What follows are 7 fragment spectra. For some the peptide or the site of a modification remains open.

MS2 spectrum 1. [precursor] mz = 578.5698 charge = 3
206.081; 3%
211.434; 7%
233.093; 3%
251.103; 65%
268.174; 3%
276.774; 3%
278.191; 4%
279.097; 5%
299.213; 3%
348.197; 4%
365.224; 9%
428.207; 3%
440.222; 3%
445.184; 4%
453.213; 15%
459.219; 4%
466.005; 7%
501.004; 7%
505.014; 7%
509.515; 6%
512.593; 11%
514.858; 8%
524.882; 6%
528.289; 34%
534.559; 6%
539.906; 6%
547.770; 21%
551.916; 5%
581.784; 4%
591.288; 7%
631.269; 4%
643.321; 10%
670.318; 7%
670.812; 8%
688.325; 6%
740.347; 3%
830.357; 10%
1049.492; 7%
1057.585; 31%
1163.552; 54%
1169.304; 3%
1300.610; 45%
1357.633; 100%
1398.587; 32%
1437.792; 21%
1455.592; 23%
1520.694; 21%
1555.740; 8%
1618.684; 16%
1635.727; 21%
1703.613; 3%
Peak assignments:
| m/z | ion |
|---|---|
| 268.174 | y2 +SR(+6) |
| 365.224 | y3 +P |
| 528.289 | y4 +Y |
| 643.321 | y5 +D |
| 547.770 | y9 2+ |
| 631.269 | y10 2+ +S(ph) |
| 1398.587 | y11 +H |
| 1455.592 | y12 +G |
| 1618.684 | y13 +Y |
| 279.097 | b2 +DY |
| 348.197 | y3-NH3 |
| 1163.552 | y10-H3PO4 |
| 1300.610 | y11-H3PO4 |
| 1357.633 | y12-H3PO4 |
| 1520.694 | y13-H3PO4 |
| 251.103 | a2 |
Best match: DYGHS(ph)SSR(+6)DDYPSR(+6), 0.75; DY(ph)GHSSSR(+6)DDYPSR(+6), 0.20
The fragments leave the site open.
Measured neutral mass: 1732.688 Da

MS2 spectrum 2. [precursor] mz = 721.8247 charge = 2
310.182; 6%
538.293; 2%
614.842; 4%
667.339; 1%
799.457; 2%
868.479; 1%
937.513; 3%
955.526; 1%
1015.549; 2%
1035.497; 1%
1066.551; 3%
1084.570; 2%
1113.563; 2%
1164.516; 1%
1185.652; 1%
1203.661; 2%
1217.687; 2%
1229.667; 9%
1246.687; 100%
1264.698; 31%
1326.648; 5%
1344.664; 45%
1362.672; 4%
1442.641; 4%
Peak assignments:
| m/z | ion |
|---|---|
| 310.182 | y2 +ER(+6) |
| 538.293 | y4 +VE |
| 667.339 | y5 +E |
| 799.457 | y6 +K(+4) |
| 868.479 | y7-H3PO4 |
| 1015.549 | y8-H3PO4 |
| 1035.497 | b8-H3PO4 |
| 1164.516 | b9-H3PO4 |
| 1442.641 | prec |
Best match: R(+6)S(ph)FS(ph)K(+4)EVEER(+6), 0.90
PTMs: a heavy SILAC label on R1, phosphorylation on S2, phosphorylation on S4, a SILAC label on K5 and a heavy SILAC label on R10
Organism: Homo sapiens
Measured neutral mass: 1441.635 Da
Order not fixed by the main ion series: R1-S4, V7-E8, E9-R10

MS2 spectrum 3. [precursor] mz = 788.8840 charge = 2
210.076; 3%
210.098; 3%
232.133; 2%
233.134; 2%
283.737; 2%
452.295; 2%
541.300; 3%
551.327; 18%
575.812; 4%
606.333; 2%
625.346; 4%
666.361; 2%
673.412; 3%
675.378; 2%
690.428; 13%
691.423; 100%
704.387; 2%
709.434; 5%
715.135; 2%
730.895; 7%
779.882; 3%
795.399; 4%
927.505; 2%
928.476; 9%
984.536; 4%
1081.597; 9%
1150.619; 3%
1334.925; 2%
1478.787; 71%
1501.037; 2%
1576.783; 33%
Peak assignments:
| m/z | ion |
|---|---|
| 551.327 | y5 |
| 666.361 | y6 +D |
| 795.399 | y7 +E |
| 927.505 | y8 +K(+4) |
| 984.536 | y9 +G |
| 1081.597 | y10 +P |
| 541.300 | y10 2+ |
| 1150.619 | y11-H3PO4 |
| 575.812 | y11-H3PO4 2+ |
| 625.346 | y12-H3PO4 2+ |
| 704.387 | y14-H3PO4 2+ |
| 928.476 | b10-H3PO4 |
| 779.882 | prec-H2O 2+ |
Best match: AGTVS(ph)PGK(+4)EDPVSSR(+6), 0.99
PTMs: phosphorylation on S5, a SILAC label on K8 and a heavy SILAC label on R15
Organism: Homo sapiens
Measured neutral mass: 1575.753 Da
Order not fixed by the main ion series: A1-S5, P11-R15

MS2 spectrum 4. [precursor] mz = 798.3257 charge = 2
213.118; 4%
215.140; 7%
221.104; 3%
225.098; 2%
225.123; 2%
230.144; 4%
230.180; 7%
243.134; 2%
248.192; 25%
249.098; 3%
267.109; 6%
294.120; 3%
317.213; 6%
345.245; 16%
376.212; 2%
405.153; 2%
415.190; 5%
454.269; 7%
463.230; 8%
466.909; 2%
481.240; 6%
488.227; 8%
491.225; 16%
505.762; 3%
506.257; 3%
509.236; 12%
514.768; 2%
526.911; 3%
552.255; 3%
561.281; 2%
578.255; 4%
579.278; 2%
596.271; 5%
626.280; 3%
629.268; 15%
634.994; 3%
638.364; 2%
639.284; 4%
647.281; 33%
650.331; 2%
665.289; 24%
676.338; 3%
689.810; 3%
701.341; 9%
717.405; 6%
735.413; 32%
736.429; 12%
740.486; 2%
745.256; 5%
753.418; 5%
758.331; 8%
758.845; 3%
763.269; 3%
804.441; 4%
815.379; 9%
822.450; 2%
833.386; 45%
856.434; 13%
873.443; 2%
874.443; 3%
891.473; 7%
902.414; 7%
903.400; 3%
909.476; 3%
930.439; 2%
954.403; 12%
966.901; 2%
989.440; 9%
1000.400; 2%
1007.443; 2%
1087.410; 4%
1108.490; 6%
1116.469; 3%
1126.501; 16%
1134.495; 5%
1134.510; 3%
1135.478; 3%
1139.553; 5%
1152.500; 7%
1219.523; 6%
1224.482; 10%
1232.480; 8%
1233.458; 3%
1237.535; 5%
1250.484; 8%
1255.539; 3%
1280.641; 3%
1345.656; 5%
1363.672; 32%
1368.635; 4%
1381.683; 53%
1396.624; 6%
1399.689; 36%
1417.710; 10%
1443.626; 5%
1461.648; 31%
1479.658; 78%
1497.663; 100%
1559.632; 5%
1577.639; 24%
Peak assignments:
| m/z | ion |
|---|---|
| 248.192 | y2 +PK(+4) |
| 415.190 | y3 +S(ph) |
| 552.255 | y4 +H |
| 639.284 | y5 +S |
| 833.386 | y7 +PP |
| 1000.400 | y8 +S(ph) |
| 1087.410 | y9 +S |
| 1224.482 | y10 +H |
| 243.134 | b2 +EI |
| 509.236 | b4 +EH |
| 596.271 | b5 +S |
| 763.269 | b6 +S(ph) |
| 230.180 | y2-H2O |
| 317.213 | y3-H3PO4 |
| 454.269 | y4-H3PO4 |
| 638.364 | y6-H3PO4 |
| 735.413 | y7-H3PO4 |
| 815.379 | y7-H2O |
| 902.414 | y8-H3PO4 |
| 989.440 | y9-H3PO4 |
| 1126.501 | y10-H3PO4 |
| 1255.539 | y11-H3PO4 |
| 1368.635 | y12-H3PO4 |
| 225.123 | b2-H2O |
| 491.225 | b4-H2O |
| 578.255 | b5-H2O |
| 665.289 | b6-H3PO4 |
| 745.256 | b6-H2O |
| 1250.484 | b11-H3PO4 |
| 215.140 | a2 |
| 481.240 | a4 |
Best match: EIEHSS(ph)PPSHS(ph)PK(+4), 0.98
PTMs: phosphorylation on S6, phosphorylation on S11 and a SILAC label on K13
Organism: Homo sapiens
Measured neutral mass: 1594.637 Da
Order not fixed by the main ion series: E1-I2, P12-K13

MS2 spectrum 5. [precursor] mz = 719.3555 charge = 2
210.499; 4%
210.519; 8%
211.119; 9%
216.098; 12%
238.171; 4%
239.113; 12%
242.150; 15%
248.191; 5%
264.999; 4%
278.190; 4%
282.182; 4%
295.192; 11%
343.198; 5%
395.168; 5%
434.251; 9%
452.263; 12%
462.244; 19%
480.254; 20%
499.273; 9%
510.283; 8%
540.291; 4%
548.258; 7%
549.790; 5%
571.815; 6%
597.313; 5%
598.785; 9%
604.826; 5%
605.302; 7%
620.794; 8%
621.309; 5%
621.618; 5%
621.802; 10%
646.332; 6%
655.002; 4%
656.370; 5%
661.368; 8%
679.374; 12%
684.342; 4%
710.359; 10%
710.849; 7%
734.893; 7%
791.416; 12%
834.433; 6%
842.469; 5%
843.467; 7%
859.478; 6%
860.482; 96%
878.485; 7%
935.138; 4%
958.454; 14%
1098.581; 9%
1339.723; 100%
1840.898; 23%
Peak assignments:
| m/z | ion |
|---|---|
| 238.171 | y2 +SK(+4) |
| 295.192 | y3 +G |
| 510.283 | y5 +SQ |
| 958.454 | y9 |
| 548.258 | y10 2+ +H |
| 598.785 | y11 2+ +T |
| 242.150 | b2 +LQ |
| 343.198 | b3 +T |
| 480.254 | b4 +H |
| 860.482 | y9-H3PO4 |
| 499.273 | y10-H3PO4 2+ |
| 1098.581 | y11-H3PO4 |
| 549.790 | y11-H3PO4 2+ |
| 462.244 | b4-H2O |
| 646.332 | b6-H3PO4 |
| 452.263 | a4 |
| 710.849 | prec-NH3 2+ |
| 211.119 | int(TH-CO) |
| 216.098 | int(SQ) |
| 239.113 | int(TH) |
Best match: LQTHPS(ph)LASQGSK(+4), 0.98
PTMs: phosphorylation on S6 and a SILAC label on K13
Organism: Homo sapiens
Measured neutral mass: 1436.696 Da
Order not fixed by the main ion series: L1-Q2, P5-A8, S9-Q10, S12-K13

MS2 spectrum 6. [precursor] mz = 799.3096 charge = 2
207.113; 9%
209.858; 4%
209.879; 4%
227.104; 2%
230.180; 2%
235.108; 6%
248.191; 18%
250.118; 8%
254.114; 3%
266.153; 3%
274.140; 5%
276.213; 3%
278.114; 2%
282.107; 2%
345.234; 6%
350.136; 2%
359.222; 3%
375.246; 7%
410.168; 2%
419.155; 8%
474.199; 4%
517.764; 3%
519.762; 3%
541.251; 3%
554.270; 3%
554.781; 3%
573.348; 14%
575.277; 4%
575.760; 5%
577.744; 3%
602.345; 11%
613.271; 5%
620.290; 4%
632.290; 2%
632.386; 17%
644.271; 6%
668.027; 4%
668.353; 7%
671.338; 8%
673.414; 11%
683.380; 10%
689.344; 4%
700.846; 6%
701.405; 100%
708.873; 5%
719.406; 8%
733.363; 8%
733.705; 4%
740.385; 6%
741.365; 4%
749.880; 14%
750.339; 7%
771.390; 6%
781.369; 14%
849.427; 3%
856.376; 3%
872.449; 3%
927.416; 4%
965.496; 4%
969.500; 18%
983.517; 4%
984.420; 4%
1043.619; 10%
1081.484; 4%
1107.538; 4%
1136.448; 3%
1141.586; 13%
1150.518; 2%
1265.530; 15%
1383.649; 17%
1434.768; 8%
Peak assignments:
| m/z | ion |
|---|---|
| 248.191 | y2 +PK(+4) |
| 602.345 | y5 +PEQ |
| 856.376 | y7 +SS(ph) |
| 927.416 | y8 +A |
| 1081.484 | y10 +PG |
| 541.251 | y10 2+ |
| 235.108 | b2 +YA |
| 350.136 | b3 +D |
| 230.180 | y2-H2O |
| 359.222 | y3-NH3 |
| 983.517 | y10-H3PO4 |
| 1150.518 | y11-H3PO4 |
| 575.760 | y11-H3PO4 2+ |
| 1265.530 | y12-H3PO4 |
| 419.155 | b4-H3PO4 |
| 644.271 | b7-H3PO4 |
| 207.113 | a2 |
Best match: YADS(ph)PGASS(ph)PEQPK(+4), 0.80; YADS(ph)PGAS(ph)SPEQPK(+4), 0.20
The fragments leave the site open.
Organism: Homo sapiens
Measured neutral mass: 1596.605 Da

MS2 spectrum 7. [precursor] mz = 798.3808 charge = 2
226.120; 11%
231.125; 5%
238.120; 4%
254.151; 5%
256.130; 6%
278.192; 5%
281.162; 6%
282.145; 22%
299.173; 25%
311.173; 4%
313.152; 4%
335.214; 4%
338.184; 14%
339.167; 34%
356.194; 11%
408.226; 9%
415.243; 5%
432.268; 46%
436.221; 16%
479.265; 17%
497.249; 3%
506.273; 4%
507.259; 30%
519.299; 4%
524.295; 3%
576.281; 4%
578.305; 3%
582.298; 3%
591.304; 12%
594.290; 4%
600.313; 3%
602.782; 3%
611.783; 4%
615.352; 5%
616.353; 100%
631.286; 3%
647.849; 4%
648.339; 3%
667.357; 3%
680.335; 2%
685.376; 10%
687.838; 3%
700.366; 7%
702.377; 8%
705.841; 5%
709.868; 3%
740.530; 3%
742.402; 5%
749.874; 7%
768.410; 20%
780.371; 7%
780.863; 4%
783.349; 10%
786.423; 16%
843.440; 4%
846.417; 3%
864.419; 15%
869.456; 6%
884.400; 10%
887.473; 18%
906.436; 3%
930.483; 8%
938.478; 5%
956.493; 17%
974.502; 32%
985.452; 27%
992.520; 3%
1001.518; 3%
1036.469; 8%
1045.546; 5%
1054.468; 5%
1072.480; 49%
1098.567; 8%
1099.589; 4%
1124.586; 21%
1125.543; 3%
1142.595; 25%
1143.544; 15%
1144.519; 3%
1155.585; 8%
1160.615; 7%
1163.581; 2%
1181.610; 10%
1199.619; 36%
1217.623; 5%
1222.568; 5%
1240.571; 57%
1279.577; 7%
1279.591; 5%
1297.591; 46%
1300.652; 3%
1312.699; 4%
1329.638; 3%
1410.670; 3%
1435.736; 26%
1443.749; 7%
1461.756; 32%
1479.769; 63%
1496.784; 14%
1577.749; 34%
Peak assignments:
| m/z | ion |
|---|---|
| 278.192 | y2 +PR(+6) |
| 335.214 | y3 +G |
| 432.268 | y4 +P |
| 519.299 | y5 +S |
| 616.353 | y6 +P |
| 783.349 | y7 +S(ph) |
| 884.400 | y8 +T |
| 985.452 | y9 +T |
| 1072.480 | y10 +S |
| 1240.571 | y12 +PA |
| 1297.591 | y13 +G |
| 1410.670 | y14 +L |
| 705.841 | y14 2+ |
| 299.173 | b3 +QGL |
| 356.194 | b4 +G |
| 415.243 | y4-NH3 |
| 685.376 | y7-H3PO4 |
| 786.423 | y8-H3PO4 |
| 887.473 | y9-H3PO4 |
| 974.502 | y10-H3PO4 |
| 1054.468 | y10-H2O |
| 1045.546 | y11-H3PO4 |
| 1142.595 | y12-H3PO4 |
| 1222.568 | y12-H2O |
| 611.783 | y12-H2O 2+ |
| 1199.619 | y13-H3PO4 |
| 1279.577 | y13-H2O |
| 600.313 | y13-H3PO4 2+ |
| 1312.699 | y14-H3PO4 |
| 281.162 | b3-H2O |
| 282.145 | b3-NH3 |
| 338.184 | b4-H2O |
| 339.167 | b4-NH3 |
| 436.221 | b5-NH3 |
| 506.273 | b6-H2O |
| 507.259 | b6-NH3 |
| 594.290 | b7-NH3 |
| 1163.581 | b13-H3PO4 |
| 226.120 | int(GPA) |
| 238.120 | int(PAS-H2O) |
| 256.130 | int(PAS) |
| 313.152 | int(GPAS) |
Best match: QGLGPASTTS(ph)PSPGPR(+6), 0.99
PTMs: phosphorylation on S10 and a heavy SILAC label on R16
Organism: Homo sapiens
Measured neutral mass: 1594.747 Da
Order not fixed by the main ion series: Q1-G2, P5-A6, P15-R16

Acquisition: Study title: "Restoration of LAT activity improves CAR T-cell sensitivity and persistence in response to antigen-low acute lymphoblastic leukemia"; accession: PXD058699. The sample is from Homo sapiens. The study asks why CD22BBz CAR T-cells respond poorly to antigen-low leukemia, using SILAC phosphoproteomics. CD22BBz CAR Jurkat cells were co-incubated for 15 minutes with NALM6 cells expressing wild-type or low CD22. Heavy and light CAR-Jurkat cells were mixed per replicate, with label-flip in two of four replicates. The digesting enzyme was trypsin. These spectra were measured on Q Exactive HF-X. Fragment peaks have been charge-reduced to 1+ wherever their charge could be determined.